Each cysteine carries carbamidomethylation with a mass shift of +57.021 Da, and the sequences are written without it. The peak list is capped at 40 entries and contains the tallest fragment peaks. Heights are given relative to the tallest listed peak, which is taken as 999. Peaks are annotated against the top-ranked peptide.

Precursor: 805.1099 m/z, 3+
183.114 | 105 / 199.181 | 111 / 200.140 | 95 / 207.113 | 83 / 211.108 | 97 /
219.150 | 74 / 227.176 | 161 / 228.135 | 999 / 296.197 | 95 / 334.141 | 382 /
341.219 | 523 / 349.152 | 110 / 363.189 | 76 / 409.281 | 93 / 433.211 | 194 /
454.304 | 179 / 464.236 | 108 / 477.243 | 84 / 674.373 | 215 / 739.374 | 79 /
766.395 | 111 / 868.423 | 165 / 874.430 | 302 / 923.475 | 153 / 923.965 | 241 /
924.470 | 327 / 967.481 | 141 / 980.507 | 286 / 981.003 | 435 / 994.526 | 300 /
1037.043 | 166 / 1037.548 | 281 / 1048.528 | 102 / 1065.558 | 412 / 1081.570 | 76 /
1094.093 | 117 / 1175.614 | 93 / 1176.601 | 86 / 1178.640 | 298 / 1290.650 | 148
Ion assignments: 199.181 is internal II-CO, 200.140 is a(2), 211.108 is b(2)-NH3, 227.176 is internal II, 228.135 is b(2), 341.219 is b(3), 363.189 is y(3), 454.304 is b(4), 464.236 is y(4), 674.373 is y(6), 766.395 is y(14)^2+, 874.430 is y(16)^2+, 923.965 is y(17)^2+, 924.470 is y(17)^2+ 13C, 980.507 is y(18)^2+, 981.003 is y(18)^2+ 13C, 1037.043 is y(19)^2+, 1037.548 is y(19)^2+ 13C, 1175.614 is y(10), 1290.650 is y(11)
Candidates:
* LNIIIVSEGAIDMQNKPITSEK (prob. 0.99)
Calculated mass: 2412.2934 Da; Precursor mass error: +6.0 ppm; Cleavages seen: 11 of 21; Organism: Mus musculus; Order not fixed by the main ion series: L1-N2, S7-E8, G9-I11, M13-K16, P17-I18, S20-K22
Likely co-fragmented peptide: ADFVLAANSYDLAIK (2+, m/z 805.93): 334.141 is b(3), 433.211 is b(4), 994.526 is y(9), 1065.558 is y(10), 1178.640 is y(11)

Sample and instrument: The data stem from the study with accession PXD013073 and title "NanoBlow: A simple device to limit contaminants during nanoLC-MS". Sample: Mus musculus. Sample conditions: material: brain tryptic digest; dose: 100 ng peptide injected. Digestion: trypsin. The mass spectrometer used was Q Exactive, with HCD as the fragmentation method.